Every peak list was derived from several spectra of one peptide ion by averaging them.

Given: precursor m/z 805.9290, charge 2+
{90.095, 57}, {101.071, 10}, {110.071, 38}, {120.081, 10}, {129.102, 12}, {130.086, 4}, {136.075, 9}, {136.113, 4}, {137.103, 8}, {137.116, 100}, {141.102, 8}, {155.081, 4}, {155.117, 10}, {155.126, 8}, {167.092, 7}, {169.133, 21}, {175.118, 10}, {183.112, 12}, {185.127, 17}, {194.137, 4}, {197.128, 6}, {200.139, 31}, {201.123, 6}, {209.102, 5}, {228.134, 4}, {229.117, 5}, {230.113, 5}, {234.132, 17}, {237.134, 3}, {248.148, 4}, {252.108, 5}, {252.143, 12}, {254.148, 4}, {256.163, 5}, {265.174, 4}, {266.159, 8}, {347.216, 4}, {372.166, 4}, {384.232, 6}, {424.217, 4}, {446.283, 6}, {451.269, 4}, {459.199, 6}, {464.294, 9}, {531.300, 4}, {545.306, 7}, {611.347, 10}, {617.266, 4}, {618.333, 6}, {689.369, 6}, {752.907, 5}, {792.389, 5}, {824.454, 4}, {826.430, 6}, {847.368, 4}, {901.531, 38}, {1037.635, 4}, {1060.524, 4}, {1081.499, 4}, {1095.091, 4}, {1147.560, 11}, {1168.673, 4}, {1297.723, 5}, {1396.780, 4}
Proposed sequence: LDK[+8.0142]VSSFHASFTQK[+8.0142]
ID confidence: 0.99
Mods: a heavy SILAC label on K3 and a heavy SILAC label on K14; Calculated monoisotopic mass: 1609.8435 Da; Matched intensity: 40%; Bond coverage: 9 of 13; Protein match: Outer-membrane lipoprotein carrier protein (lolA, P61316); Order taken from the database: L1-D2, K3-V4, S6-F7, T12-Q13
Peaks accounted for: 137.12 y1-18 | 110.07 imm H | 1147.56 y10 | 120.08 imm F | 101.07 imm Q | 464.29 b4 | 266.16 y2-17 | 155.13 y1 | 201.12 a2 | 384.23 y3 | 689.37 y6 | 826.43 y7 | 446.28 b4-18 | 459.20 internal SSFH | 618.33 y5 | 229.12 b2 | 347.22 b3-18 | 265.17 y2-18 | 1060.52 y9 | 531.30 y4 | 372.17 internal SFH

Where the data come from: The sample was prepared from Escherichia coli. Precursors were fragmented using HCD.